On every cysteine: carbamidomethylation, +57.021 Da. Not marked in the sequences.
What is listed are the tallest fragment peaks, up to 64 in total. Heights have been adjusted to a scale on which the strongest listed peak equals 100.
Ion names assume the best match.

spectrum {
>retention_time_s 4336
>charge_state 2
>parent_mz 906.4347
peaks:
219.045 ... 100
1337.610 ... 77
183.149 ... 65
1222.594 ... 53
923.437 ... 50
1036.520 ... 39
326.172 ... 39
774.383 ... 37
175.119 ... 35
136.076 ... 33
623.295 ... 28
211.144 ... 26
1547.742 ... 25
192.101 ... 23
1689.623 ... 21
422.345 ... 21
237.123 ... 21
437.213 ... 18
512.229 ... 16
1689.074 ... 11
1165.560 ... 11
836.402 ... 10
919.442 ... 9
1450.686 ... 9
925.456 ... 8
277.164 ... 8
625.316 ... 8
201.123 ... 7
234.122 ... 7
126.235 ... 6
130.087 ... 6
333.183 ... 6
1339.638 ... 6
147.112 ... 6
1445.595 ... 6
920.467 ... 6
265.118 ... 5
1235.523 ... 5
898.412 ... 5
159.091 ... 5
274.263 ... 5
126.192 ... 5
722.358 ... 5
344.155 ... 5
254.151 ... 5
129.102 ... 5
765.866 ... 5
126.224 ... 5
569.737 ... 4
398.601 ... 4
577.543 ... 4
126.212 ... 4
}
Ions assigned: 175.119 (y1) | 437.213 (y3) | 623.295 (y4) | 722.358 (y5) | 836.402 (y6) | 923.437 (y7) | 1036.520 (y8) | 1165.560 (y9) | 1222.594 (y10) | 1337.610 (y11) | 1450.686 (y12) | 1547.742 (y13) | 774.383 (y13^2+) | 265.118 (b2) | 765.866 (y13-17^2+) | 344.155 (b3-18) | 237.123 (a2) | 183.149 (int. PL-28) | 201.123 (int. LS) | 211.144 (int. PL) | 326.172 (int. PLD) | 625.316 (int. PLDGEL) | 136.076 (immonium Y) | 159.091 (immonium W)
Ranked matches:
1. YTPLDGELSNVWFDR (prob. 99%)
Modifications: none | Calculated monoisotopic mass: 1810.8526 Da | Share of listed intensity explained: 66% | Cleavages seen: 12 of 14 | Protein's organism: Drosophila melanogaster | Order not shown by the fragments: Y1-T2, F13-D14

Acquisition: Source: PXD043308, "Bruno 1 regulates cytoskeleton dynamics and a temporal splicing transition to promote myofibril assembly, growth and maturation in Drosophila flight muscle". The sample was obtained from Drosophila melanogaster. Experimental condition: material: flight muscle. Proteolysis: trypsin. These are HCD spectra acquired on Q Exactive HF.